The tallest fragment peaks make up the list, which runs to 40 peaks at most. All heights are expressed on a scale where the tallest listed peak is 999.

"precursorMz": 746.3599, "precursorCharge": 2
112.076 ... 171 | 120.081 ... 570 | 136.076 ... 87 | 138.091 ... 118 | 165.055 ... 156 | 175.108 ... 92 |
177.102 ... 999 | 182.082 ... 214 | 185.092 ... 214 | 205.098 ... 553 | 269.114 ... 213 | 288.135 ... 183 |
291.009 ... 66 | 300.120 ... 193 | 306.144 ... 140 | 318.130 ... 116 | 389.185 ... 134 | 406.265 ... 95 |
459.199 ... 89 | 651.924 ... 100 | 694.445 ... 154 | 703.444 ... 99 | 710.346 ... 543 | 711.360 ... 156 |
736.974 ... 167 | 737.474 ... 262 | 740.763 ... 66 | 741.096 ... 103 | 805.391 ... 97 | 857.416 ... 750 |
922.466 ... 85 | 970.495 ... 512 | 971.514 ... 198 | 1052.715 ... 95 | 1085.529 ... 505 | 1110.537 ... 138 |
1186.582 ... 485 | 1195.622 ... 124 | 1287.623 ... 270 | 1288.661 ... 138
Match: GFTTDLFGRDLSY
P(correct): 0.99
PTMs: none | Theoretical neutral mass: 1490.7042 Da | Share of listed intensity explained: 70% | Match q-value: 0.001 | Source protein: Heterogeneous nuclear ribonucleoprotein F (HNRNPF, P52597) | Organism: Homo sapiens | Neutral mass: 1490.705 Da
Fragment assignments: 182.082 y1, 269.114 y2, 710.346 y6, 857.416 y7, 970.495 y8, 1085.529 y9, 1186.582 y10, 1287.623 y11, 205.098 b2, 306.144 b3, 1110.537 b10, 288.135 b3-H2O, 389.185 b4-H2O, 177.102 a2, 300.120 internal TTD-H2O, 318.130 internal TTD, 120.081 imm. F, 136.076 imm. Y

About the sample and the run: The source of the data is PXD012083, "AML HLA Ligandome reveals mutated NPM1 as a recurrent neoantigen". The sample comes from Homo sapiens. The sample: material: peripheral blood mononuclear cells; clinical group: acute myeloid leukemia; extract: HLA-bound peptides (immunoprecipitation). The peptides were measured without protease digestion. The technique used to fragment the peptides was HCD.